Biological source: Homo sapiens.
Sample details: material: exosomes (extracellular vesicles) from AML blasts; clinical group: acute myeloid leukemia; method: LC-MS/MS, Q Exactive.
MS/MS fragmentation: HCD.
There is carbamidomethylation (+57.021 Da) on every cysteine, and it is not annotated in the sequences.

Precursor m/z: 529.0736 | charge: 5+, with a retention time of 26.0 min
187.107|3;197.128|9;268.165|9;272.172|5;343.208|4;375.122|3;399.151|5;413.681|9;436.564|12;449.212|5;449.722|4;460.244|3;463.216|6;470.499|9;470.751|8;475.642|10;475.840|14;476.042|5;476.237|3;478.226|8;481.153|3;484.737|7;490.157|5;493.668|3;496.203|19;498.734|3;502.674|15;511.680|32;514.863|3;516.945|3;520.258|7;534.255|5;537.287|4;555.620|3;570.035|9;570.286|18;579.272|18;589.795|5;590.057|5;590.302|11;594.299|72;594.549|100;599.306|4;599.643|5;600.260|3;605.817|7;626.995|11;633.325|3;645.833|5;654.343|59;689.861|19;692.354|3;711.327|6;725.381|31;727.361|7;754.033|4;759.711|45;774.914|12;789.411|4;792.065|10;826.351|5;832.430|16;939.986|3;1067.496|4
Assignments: b3 (268.165) | int PGED (399.151) | y11 3+ (436.564) | y12 3+ (460.244) | y22 5+ (475.642) | y22 5+ isotope (475.840) | y22 5+ 2nd isotope (476.042) | y4 (478.226) | int PPGED (496.203) | y24 5+ (514.863) | y14 3+ (516.945) | y9 2+ (537.287) | y5 (579.272) | y10 2+ (605.817) | y17 3+ (626.995) | y11-NH3 2+ (645.833) | y11 2+ (654.343) | y12 2+ (689.861) | y6 (692.354) | y13 2+ (725.381) | y20 3+ (727.361) | y21 3+ (759.711) | y14 2+ (774.914) | y7 (789.411) | y22 3+ (792.065) | y15 2+ (832.430) | y17 2+ (939.986)
Candidate: APVPPGEDSKDVAAPHRQPLTSSER
Est. probability: 0.99
Formula: C112H181N35O39 | Mass error: +2.3 ppm | Cleavages seen: 16 of 24 | Protein: Interleukin-6 (IL6, P05231) | Position in protein: 28-52 | Taxon: Homo sapiens | Neutral mass: 2640.332 Da